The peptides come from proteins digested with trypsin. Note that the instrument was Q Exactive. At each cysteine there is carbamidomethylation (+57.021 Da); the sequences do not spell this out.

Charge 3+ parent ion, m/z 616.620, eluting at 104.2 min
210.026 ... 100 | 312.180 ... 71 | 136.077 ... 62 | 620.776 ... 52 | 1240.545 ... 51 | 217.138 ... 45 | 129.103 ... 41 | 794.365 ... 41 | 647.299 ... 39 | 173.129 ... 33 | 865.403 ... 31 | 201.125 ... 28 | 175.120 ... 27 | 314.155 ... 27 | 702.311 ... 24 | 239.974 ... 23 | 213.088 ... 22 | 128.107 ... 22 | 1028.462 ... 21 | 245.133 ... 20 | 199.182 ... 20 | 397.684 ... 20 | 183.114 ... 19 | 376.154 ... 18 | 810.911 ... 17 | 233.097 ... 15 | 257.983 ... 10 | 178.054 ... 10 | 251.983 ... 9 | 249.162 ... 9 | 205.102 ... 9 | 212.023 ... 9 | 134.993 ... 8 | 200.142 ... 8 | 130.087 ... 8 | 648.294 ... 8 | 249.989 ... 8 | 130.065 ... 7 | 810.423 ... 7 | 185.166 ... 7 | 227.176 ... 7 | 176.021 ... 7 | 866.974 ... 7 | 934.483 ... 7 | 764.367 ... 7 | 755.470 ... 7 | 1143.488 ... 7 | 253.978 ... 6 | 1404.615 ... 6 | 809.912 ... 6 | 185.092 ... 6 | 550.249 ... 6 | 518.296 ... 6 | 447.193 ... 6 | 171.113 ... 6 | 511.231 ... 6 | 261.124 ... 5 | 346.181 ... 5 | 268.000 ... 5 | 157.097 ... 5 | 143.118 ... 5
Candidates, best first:
* VTMIYPDYAFGYDHR [0.99]
Molecular formula: C86H118N20O24S
Calculated mass: 1846.8349 Da
Explained intensity: 62%
Cleavages seen: 10 of 14
Peak assignments:
- 136.077: imm. Y
- 173.129: a(2)
- 175.120: y(1)
- 183.114: b(2)-H2O
- 185.092: internal PD-CO
- 201.125: b(2)
- 205.102: y(3)-H2O 2+
- 213.088: internal PD
- 217.138: internal MI-CO
- 233.097: internal TM
- 245.133: internal MI
- 261.124: internal YP
- 312.180: y(2)
- 314.155: b(3)-H2O
- 346.181: internal TMI
- 376.154: internal YPD
- 397.684: y(6) 2+
- 447.193: internal PDYA
- 620.776: y(10) 2+
- 647.299: y(5)
- 702.311: y(11) 2+
- 794.365: y(6)
- 865.403: y(7)
- 1028.462: y(8)
- 1143.488: y(9)
- 1240.545: y(10)